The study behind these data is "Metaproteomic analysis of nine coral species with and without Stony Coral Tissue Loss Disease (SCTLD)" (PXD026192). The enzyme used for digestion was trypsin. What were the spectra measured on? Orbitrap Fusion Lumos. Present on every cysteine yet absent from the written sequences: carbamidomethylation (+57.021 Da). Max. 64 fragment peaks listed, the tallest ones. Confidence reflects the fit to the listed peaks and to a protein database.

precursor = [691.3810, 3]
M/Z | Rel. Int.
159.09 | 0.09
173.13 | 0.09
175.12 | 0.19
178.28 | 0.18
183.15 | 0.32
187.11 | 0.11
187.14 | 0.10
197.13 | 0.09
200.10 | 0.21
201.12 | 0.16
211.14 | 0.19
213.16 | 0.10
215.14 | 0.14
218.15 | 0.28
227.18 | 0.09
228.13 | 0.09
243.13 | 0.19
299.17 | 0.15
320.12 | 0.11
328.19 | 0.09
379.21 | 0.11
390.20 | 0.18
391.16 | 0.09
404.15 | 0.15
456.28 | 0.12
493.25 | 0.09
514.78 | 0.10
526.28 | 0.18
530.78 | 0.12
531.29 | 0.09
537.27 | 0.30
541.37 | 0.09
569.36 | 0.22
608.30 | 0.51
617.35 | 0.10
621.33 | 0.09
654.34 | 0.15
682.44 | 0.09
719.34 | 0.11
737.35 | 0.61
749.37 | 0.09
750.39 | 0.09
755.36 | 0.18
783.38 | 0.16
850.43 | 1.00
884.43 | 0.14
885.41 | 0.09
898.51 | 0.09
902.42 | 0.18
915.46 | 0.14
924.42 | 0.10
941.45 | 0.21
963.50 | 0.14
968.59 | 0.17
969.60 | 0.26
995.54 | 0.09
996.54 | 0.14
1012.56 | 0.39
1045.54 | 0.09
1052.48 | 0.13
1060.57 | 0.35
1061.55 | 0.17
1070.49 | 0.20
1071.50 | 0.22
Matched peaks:
m/z 218.15: y2 +AK
m/z 390.20: y4 +GN(deam)
m/z 537.27: y5 +F
m/z 608.30: y6 +A
m/z 737.35: y7 +E
m/z 850.43: y8 +L
m/z 963.50: y9 +L
m/z 1060.57: y10 +P
m/z 530.78: y10++
m/z 456.28: b4
m/z 569.36: b5 +I
m/z 682.44: b6 +L
m/z 898.51: b8 +ES
m/z 1012.56: b9 +N
m/z 201.12: y2-NH3
m/z 719.34: y7-H2O
m/z 995.54: b9-NH3
m/z 541.37: a5
m/z 183.15: int(PL-CO)
m/z 211.14: int(PL)
m/z 213.16: int(VI)
m/z 215.14: int(LE-CO)
m/z 227.18: int(IL)
m/z 243.13: int(LE)
m/z 320.12: int(FGN(deam))
m/z 328.19: int(DVI)
Peptide candidates: {"IKDVILESNPLLEAFGN(deam)AK": "high"}
Modified residues: deamidation on N17
Precursor mass error: +0.5 ppm
Explained intensity: 54%
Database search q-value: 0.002
Order not shown by the fragments: I1-V4, E7-S8, G16-N17, A18-K19